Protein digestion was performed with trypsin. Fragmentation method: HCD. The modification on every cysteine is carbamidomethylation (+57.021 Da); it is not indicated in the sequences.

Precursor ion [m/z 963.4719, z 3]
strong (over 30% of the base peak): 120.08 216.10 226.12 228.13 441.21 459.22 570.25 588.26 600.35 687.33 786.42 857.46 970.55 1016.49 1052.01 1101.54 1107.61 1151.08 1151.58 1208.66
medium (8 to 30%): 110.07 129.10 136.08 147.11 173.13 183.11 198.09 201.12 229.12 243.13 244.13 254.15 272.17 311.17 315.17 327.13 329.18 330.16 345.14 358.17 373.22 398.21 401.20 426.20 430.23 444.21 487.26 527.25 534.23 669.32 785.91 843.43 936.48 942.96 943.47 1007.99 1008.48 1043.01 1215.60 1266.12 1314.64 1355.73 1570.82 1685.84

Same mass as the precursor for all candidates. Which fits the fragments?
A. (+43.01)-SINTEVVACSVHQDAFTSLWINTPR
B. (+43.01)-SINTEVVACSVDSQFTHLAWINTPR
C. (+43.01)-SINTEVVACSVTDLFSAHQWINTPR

B fits best. Looking at matched b and y ions, we get 19 for A, 24 for B and 19 for C.

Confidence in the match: 99%
Matched peaks:
ion	m/z
y2	272.17
y3	373.22
y4	487.26
y5	600.35
y6	786.42
y7	857.46
y8	970.55
y9	1107.61
y10	1208.66
y11	1355.73
y13	1570.82
y13^2+	785.91
y14	1685.84
y14^2+	843.43
y16^2+	936.48
y19^2+	1101.54
y20^2+	1151.08
y21^2+	1215.60
y22^2+	1266.12
b2	244.13
b3	358.17
b4	459.22
b5	588.26
b6	687.33
y23-NH3^2+	1314.64
b2-H2O	226.12
b4-H2O	441.21
b5-H2O	570.25
b6-H2O	669.32
int. NT-H2O	198.09
int. EV-CO	201.12
int. NT	216.10
int. IN	228.13
int. EV	229.12
int. INT-H2O	311.17
int. NTE-H2O	327.13
int. INT	329.18
int. TEV	330.16
int. NTE	345.14
int. NTEV	444.21
immonium H	110.07
immonium F	120.08
y20^2+ isotope	1151.58